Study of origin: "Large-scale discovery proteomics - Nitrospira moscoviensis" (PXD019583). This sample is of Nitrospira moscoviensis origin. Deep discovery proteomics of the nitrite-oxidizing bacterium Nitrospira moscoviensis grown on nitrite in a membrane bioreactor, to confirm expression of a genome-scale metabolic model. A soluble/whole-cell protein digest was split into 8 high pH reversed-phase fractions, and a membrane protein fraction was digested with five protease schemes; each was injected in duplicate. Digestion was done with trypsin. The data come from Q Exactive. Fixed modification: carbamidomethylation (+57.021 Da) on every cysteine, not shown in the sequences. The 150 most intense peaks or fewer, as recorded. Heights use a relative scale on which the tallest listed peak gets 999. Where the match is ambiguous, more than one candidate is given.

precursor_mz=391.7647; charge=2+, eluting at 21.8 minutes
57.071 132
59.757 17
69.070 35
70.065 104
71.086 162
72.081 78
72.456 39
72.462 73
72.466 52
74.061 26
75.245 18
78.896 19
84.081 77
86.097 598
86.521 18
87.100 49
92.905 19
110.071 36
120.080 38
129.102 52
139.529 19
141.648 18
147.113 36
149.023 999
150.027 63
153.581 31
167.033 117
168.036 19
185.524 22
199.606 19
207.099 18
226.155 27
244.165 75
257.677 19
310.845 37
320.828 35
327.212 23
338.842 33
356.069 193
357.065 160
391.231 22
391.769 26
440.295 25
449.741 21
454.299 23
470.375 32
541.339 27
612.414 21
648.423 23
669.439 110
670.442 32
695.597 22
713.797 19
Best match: IGLRVPK, probability 98%
Theoretical neutral mass: 781.5174 Da; Error: -3.3 ppm; Backbone bonds with an ion: 5 of 6; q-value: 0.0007; Protein's organism: Nitrospira moscoviensis; Neutral mass: 781.515 Da
Peak assignments:
immonium L/I 86.097
y6 669.439
immonium P 70.065
immonium V 72.081
immonium K-NH3 84.081
y2 244.165
y1-H2O 129.102
immonium L/I M+1 87.100
y1 147.113
y6 M+1 670.442
y2-H2O 226.155
b4 440.295
GLR internal 327.212
y5 612.414